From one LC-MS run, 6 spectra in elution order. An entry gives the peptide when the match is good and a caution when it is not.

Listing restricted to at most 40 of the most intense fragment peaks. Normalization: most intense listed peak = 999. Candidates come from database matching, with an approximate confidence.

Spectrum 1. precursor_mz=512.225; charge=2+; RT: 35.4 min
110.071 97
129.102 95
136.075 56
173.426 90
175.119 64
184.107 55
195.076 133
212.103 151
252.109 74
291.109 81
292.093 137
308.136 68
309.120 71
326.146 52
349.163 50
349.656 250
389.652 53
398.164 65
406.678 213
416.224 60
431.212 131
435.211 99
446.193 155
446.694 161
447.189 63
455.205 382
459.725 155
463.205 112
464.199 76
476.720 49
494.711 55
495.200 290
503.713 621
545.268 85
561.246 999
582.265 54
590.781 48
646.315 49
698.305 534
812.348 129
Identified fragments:
| m/z | ion |
|---|---|
| 175.119 | y1+ +R |
| 561.246 | y4+ +PC[+58.0055]Q |
| 698.305 | y5+ +H |
| 349.656 | y5++ |
| 812.348 | y6+ +N |
| 406.678 | y6++ |
| 455.205 | y7++ +P |
| 212.103 | b2+ +NP |
| 326.146 | b3+ +N |
| 463.205 | b4+ +H |
| 398.164 | y6-NH3++ |
| 446.694 | y7-NH3++ |
| 195.076 | b2-NH3+ |
| 308.136 | b3-H2O+ |
| 309.120 | b3-NH3+ |
| 184.107 | a2+ |
| 435.211 | a4+ |
| 503.713 | p-NH3++ |
| 252.109 | int NH |
| 349.163 | int PNH |
| 110.071 | imm. H |
Best candidate: NPNHPC[+58.0055]QR
Chance of being right: 90%
Measured neutral mass: 1022.435 Da

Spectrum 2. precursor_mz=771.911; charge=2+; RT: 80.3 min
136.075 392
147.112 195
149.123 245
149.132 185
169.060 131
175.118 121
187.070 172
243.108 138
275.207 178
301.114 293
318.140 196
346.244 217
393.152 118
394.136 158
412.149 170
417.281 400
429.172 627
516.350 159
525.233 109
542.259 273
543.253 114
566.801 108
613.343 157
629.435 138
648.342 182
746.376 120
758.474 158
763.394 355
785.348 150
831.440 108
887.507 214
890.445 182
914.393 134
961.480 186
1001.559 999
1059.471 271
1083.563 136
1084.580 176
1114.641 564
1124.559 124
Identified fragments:
| m/z | ion |
|---|---|
| 147.112 | y1+ +K |
| 275.207 | y2+ +K |
| 346.244 | y3+ +A |
| 417.281 | y4+ +A |
| 516.350 | y5+ +V |
| 629.435 | y6+ +L |
| 758.474 | y7+ +E |
| 887.507 | y8+ +E |
| 1001.559 | y9+ +N |
| 1114.641 | y10+ +L |
| 187.070 | b2+ +(+27.99)-SA |
| 301.114 | b3+ +N |
| 429.172 | b4+ +Q |
| 542.259 | b5+ +L |
| 785.348 | b7+ +NE |
| 914.393 | b8+ +E |
| 613.343 | y11-NH3++ |
| 169.060 | b2-H2O+ |
| 412.149 | b4-NH3+ |
| 525.233 | b5-NH3+ |
| 763.394 | p-NH3++ |
| 243.108 | int NQ |
Best candidate: (+27.99)-SANQLNEELVAAKK
Chance of being right: 80%
Not ruled out: S(+27.99)ANQLNEELVAAKK [10%]
The peaks do not settle the modification site.
From protein: Large ribosomal subunit protein uL29 (rpmC, A0ABV1D8S6); Measured neutral mass: 1541.807 Da

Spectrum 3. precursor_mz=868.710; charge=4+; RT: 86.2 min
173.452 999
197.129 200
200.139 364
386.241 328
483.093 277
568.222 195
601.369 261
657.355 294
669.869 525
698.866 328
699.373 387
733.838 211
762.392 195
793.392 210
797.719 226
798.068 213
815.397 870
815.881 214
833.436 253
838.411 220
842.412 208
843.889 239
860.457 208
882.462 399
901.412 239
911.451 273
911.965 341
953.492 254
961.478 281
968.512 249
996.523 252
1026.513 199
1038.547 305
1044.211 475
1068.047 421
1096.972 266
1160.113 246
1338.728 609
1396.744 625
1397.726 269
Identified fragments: -
Best candidate: no reliable match
Measured neutral mass: 3470.811 Da

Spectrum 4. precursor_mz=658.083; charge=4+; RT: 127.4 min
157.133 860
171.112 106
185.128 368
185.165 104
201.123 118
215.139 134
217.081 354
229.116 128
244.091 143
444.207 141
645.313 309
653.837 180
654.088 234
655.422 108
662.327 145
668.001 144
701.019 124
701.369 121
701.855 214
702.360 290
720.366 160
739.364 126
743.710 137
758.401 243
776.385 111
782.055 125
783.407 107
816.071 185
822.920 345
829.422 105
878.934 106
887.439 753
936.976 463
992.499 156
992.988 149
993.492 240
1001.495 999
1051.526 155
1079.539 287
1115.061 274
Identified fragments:
| m/z | ion |
|---|---|
| 645.313 | y10++ |
| 701.855 | y11++ +L |
| 758.401 | y12++ +L |
| 822.920 | y13++ +E |
| 887.439 | y14++ +E |
| 936.976 | y15++ +V |
| 1001.495 | y16++ +E |
| 668.001 | y16+++ |
| 701.019 | y17+++ +V |
| 1079.539 | y18++ +G |
| 1115.061 | y19++ +A |
| 743.710 | y19+++ |
| 782.055 | y20+++ +D |
| 185.128 | b2+ +AL |
| 201.123 | y2-NH3+ |
| 444.207 | y4-NH3+ |
| 878.934 | y14-NH3++ |
| 992.499 | y16-H2O++ |
| 992.988 | y16-NH3++ |
| 739.364 | b8-H2O+ |
| 157.133 | a2+ |
| 215.139 | int LT |
| 217.081 | int TD |
| 229.116 | int VE |
| 244.091 | int DQ |
| 702.360 | y11++ M+1 |
| 993.492 | y16-NH3++ M+1 |
Best candidate: ALTDAGVEVEELLK(+58.01)QRGDWDQAK
Chance of being right: 65%
Not ruled out: none of these [35%]
Measured neutral mass: 2628.303 Da

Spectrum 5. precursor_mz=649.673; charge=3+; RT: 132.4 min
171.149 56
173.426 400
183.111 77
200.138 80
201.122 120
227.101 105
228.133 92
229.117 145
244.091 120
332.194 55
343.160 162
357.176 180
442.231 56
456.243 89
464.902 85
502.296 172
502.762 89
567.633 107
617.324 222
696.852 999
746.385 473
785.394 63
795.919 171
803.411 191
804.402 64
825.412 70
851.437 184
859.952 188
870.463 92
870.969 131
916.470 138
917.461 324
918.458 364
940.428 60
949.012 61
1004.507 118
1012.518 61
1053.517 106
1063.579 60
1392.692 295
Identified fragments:
| m/z | ion |
|---|---|
| 332.194 | y3+ +NAK |
| 502.296 | y5+ +GL |
| 617.324 | y6+ +D |
| 940.428 | y9+ +D(+21.98)SV |
| 1053.517 | y10+ +I |
| 1392.692 | y13+ +PEI |
| 696.852 | y13++ |
| 746.385 | y14++ +V |
| 795.919 | y15++ +V |
| 859.952 | y16++ +Q |
| 917.461 | y17++ +D |
| 229.117 | b2+ +ID |
| 357.176 | b3+ +Q |
| 456.243 | b4+ +V |
| 200.138 | y2-H2O+ |
| 851.437 | y16-NH3++ |
| 201.122 | a2+ |
| 227.101 | int PE |
| 228.133 | int QV |
| 244.091 | int DQ |
| 343.160 | int DQV |
| 442.231 | int DQVV |
Best candidate: IDQVVPEIIDSVDGLNAK with a sodium ion in place of a proton (+21.982 Da); the site is not settled
Chance of being right: 90%
From protein: Aldehyde-alcohol dehydrogenase (adhE, A0A3E2V859); Measured neutral mass: 1945.997 Da

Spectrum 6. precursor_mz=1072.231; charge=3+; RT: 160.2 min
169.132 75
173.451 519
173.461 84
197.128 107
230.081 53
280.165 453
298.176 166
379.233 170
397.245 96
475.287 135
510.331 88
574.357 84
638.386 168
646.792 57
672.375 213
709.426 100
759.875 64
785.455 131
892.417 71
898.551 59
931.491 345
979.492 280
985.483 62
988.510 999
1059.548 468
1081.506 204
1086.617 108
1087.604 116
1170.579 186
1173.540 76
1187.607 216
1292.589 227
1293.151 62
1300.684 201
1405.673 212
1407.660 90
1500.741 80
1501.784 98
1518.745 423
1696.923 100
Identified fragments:
| m/z | ion |
|---|---|
| 475.287 | y4+ |
| 574.357 | y5+ +V |
| 931.491 | y8+ +PC[+58.0055]V |
| 988.510 | y9+ +G |
| 1059.548 | y10+ +A |
| 1187.607 | y11+ +Q |
| 1300.684 | y12+ +L |
| 1696.923 | y16+ |
| 892.417 | b8+ |
| 1292.589 | b12+ |
| 1405.673 | b13+ +L |
| 1518.745 | b14+ +I |
| 1170.579 | y11-NH3+ |
| 1500.741 | b14-H2O+ |
| 169.132 | int PV-CO |
| 197.128 | int PV |
| 280.165 | int PVT-H2O |
| 298.176 | int PVT |
| 397.245 | int PVTV |
| 510.331 | int PVTVL |
| 638.386 | int PVTVLQ |
Best candidate: VGMTQIFDEN[+0.9840]GVLIPVTVLQAGPC[+58.0055]VVTQVK
Chance of being right: 85%
Not ruled out: none of these [15%]
From protein: Large ribosomal subunit protein uL3 (rplC, C0CVI6); Measured neutral mass: 3213.671 Da

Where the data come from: Recorded for this sample: material: cell lysate; treatment: vehicle (DMSO); time: 4 h. Proteolytic enzyme: trypsin. Source instrument: Orbitrap Fusion.